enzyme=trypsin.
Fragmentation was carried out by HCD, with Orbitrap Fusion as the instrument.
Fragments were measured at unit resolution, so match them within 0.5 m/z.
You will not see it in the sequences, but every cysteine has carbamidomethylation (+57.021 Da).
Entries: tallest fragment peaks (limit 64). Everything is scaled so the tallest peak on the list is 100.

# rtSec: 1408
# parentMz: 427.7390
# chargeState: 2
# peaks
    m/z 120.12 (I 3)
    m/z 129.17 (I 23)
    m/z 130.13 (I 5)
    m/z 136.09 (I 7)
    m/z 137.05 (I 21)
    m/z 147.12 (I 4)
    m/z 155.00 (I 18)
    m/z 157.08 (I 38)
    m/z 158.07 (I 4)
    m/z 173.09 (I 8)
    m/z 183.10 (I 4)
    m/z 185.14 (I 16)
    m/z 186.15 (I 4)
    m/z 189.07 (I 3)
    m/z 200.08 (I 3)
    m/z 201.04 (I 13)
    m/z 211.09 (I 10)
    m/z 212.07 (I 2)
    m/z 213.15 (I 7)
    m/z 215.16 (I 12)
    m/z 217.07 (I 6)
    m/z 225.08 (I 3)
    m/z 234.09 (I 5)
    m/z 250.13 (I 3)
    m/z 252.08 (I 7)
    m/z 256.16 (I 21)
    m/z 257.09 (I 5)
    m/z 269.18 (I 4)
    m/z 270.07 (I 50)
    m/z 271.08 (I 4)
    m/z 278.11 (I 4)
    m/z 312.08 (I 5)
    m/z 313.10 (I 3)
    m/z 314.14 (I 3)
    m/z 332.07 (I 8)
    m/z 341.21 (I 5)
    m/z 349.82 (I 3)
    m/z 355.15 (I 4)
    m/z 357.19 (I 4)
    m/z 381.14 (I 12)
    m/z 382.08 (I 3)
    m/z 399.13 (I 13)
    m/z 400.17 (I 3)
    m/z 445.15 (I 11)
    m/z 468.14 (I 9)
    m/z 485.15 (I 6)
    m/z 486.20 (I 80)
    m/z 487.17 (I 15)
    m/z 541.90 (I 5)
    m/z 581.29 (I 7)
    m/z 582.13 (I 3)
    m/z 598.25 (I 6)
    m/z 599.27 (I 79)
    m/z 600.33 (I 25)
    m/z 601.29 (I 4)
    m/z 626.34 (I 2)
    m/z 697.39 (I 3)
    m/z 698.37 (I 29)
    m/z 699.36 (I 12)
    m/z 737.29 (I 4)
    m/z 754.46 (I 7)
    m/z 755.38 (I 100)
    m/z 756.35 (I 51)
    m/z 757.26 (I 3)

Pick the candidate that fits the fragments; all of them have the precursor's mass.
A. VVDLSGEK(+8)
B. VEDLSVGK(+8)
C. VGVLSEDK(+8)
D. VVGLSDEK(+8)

VGVLSEDK(+8) (C).

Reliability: 0.99
What each peak is: 155.00 y(1) +K(+8); 270.07 y(2) +D; 399.13 y(3) +E; 486.20 y(4) +S; 599.27 y(5) +L; 698.37 y(6) +V; 755.38 y(7) +G; 157.08 b(2) +VG; 256.16 b(3) +V; 137.05 y(1)-H2O; 252.08 y(2)-H2O; 381.14 y(3)-H2O; 468.14 y(4)-H2O; 581.29 y(5)-H2O; 737.29 y(7)-H2O; 129.17 a(2); 400.17 y(3) 13C; 487.17 y(4) 13C; 582.13 y(5)-H2O 13C; 600.33 y(5) 13C; 699.36 y(6) 13C; 756.35 y(7) 13C